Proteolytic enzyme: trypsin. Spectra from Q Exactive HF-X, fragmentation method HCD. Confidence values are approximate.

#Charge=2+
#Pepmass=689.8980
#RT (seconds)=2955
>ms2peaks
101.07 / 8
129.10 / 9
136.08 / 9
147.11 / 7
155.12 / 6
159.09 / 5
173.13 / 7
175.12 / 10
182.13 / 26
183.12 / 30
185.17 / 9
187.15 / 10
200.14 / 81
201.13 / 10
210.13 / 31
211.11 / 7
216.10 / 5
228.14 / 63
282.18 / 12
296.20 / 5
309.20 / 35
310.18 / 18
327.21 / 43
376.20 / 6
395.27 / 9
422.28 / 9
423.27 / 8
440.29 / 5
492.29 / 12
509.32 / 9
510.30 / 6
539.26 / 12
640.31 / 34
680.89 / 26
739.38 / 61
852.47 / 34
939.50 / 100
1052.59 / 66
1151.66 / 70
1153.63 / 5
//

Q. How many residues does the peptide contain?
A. A total of 12 residues.

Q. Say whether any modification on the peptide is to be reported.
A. Negative.

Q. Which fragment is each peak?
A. 101.07 (a1); 136.08 (Imm-Y); 173.13 (internal IS-CO); 175.12 (y1); 183.12 (internal IS-H2O); 200.14 (a2); 201.13 (internal IS); 210.13 (b2-H2O); 211.11 (b2-NH3); 228.14 (b2); 309.20 (b3-H2O); 310.18 (b3-NH3); 327.21 (b3); 376.20 (y3); 422.28 (b4-H2O); 423.27 (b4-NH3); 440.29 (b4); 509.32 (b5-H2O); 510.30 (b5-NH3); 539.26 (y4); 640.31 (y5); 680.89 (prec-H2O^2+); 739.38 (y6); 852.47 (y7); 939.50 (y8); 1052.59 (y9); 1151.66 (y10)

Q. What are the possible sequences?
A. QVVISIVTYNSR (0.99)

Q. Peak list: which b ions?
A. b2, b3 and b4.